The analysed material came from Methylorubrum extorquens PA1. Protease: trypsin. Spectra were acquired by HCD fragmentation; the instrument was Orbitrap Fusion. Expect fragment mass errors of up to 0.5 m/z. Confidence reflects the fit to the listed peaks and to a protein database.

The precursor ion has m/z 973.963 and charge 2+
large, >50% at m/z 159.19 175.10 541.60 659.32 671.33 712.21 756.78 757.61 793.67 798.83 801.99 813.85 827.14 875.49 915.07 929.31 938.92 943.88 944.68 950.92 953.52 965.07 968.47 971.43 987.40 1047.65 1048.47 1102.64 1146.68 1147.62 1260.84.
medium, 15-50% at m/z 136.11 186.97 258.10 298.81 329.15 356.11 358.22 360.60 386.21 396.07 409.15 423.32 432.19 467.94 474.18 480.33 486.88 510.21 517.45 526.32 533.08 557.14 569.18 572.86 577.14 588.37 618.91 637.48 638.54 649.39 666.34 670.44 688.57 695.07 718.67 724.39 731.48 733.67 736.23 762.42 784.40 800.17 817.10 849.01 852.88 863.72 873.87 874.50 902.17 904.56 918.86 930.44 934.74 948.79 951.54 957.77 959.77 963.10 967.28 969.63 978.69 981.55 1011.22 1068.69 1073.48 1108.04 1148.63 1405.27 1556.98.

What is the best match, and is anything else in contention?
DAASSQQLVETFC(+57.02)SYLK
Match confidence: very high

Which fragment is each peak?
136.11: Y immonium
159.19: a2
186.97: b2
258.10: b3
423.32: y3
432.19: b5
510.21: y4
670.44: y5
801.99: y13^2+
965.07: parent-18^2+
1047.65: y8
1048.47: y8 M+1
1146.68: y9
1147.62: y9 M+1

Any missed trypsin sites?
No, none.

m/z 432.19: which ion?
The peak at m/z 432.19 comes from b5, that is, the first 5 residues (DAASS), charge 1+.